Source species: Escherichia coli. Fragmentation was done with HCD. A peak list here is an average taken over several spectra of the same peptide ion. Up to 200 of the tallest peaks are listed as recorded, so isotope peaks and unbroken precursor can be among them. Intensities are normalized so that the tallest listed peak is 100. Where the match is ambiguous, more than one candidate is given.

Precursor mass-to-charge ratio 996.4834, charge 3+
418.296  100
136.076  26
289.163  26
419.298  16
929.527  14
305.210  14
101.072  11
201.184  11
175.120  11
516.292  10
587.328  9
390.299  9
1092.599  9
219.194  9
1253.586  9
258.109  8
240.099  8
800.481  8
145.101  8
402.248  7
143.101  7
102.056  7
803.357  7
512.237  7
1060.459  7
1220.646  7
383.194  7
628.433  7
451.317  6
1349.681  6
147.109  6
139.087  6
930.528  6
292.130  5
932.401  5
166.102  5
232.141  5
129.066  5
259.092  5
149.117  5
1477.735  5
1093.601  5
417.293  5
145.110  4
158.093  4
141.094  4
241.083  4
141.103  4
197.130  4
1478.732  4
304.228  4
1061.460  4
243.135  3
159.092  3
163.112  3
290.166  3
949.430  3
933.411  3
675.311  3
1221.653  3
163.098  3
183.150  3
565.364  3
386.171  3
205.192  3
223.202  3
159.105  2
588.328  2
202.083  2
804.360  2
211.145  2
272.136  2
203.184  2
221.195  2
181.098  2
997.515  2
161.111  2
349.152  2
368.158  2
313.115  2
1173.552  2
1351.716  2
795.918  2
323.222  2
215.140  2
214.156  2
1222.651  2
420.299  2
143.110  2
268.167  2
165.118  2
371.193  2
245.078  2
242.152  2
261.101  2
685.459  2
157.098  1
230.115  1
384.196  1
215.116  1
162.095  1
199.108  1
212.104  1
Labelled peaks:
175.120  y1
232.141  y2
289.163  y3
402.248  y4
516.292  y5
587.328  y6
418.296  b1
628.433  b3
685.459  b4
800.481  b5
929.527  b6
1092.599  b7
1220.646  b8
1349.681  b9
1477.735  b10
158.093  y1-NH3
215.116  y2-NH3
272.136  y3-NH3
390.299  a1
183.150  int PL-CO
202.083  int SN
211.145  int PL
214.156  int QL-CO
215.140  int LE-CO
230.115  int QE-CO
240.099  int QE-H2O
242.152  int QL
243.135  int LE
245.078  int DE
258.109  int QE
268.167  int PLG
292.130  int YQ
349.152  int SNF
368.158  int QEQ-H2O
371.193  int EQL
383.194  int PLGD
386.171  int QEQ
512.237  int PLGDE
101.072  imm. Q
102.056  imm. E
136.076  imm. Y
305.210  cleaved tag
290.166  y3 isotope
384.196  int PLGD isotope
419.298  b1 isotope
420.299  b1 2nd isotope
588.328  y6 isotope
930.528  b6 isotope
1093.601  b7 isotope
1221.653  b8 isotope
1222.651  b8 2nd isotope
1478.732  b10 isotope
Top candidate: (itraq8)-LPLGDEYQEQLESNFADM(ox)ANIGGR
P(correct): 99%
Modifications: an iTRAQ 8-plex tag on the N-terminus and oxidation on M18
Molecular formula: C121[13C]7H199N34[15N]O45S
Cleavages seen: 15 of 23
Taxon: Escherichia coli
Residues the ladder does not order: P2-L3, L11-M18